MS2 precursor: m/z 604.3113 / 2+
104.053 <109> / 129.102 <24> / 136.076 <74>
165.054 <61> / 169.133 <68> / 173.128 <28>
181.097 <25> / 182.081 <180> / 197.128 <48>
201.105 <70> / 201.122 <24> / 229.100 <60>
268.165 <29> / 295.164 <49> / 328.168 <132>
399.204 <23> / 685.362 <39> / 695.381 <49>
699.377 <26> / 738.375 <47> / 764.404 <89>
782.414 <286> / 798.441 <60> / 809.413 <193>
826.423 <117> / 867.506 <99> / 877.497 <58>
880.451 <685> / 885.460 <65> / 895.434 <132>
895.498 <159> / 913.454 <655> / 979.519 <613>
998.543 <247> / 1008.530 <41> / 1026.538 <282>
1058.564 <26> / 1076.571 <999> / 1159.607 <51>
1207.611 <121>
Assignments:
182.081	y1 +Y
295.164	y2 +I
738.375	y6
809.413	y7 +A
880.451	y8 +A
979.519	y9 +V
1076.571	y10 +P
229.100	b2 +MP
328.168	b3 +V
399.204	b4 +A
826.423	b8
913.454	b9 +S
1026.538	b10 +I
1058.564	y10-H2O
1008.530	b10-H2O
201.105	a2
885.460	a9
998.543	a10
1207.611	precursor
169.133	int(PV-CO)
173.128	int(SI-CO)
197.128	int(PV)
201.122	int(SI)
268.165	int(PVA)
104.053	immonium M
136.076	immonium Y
Sequence: MPVAAREASIY
How sure: firm, 99%
Next best: none close
Mods: none
Theoretical neutral mass: 1206.6067 Da
Error: +1.1 ppm
Explained intensity: 81%
Bonds covered: 8 of 10
From protein: V-type proton ATPase catalytic subunit A (ATP6V1A, P38606)
Residues: 318-328
Observed mass: 1206.608 Da

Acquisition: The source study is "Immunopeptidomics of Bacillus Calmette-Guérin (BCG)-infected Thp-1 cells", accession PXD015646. The sample: organism: Homo sapiens infected with Mycobacterium bovis BCG; strain: THP-1; material: macrophage-like cells (PMA-differentiated); treatment: infection with BCG-GFP; extract: HLA class I-bound peptides (W6/32 immunoprecipitation); fraction: pooled odd HPLC fractions. Digestion enzyme: none used. Recorded on Orbitrap Fusion Lumos.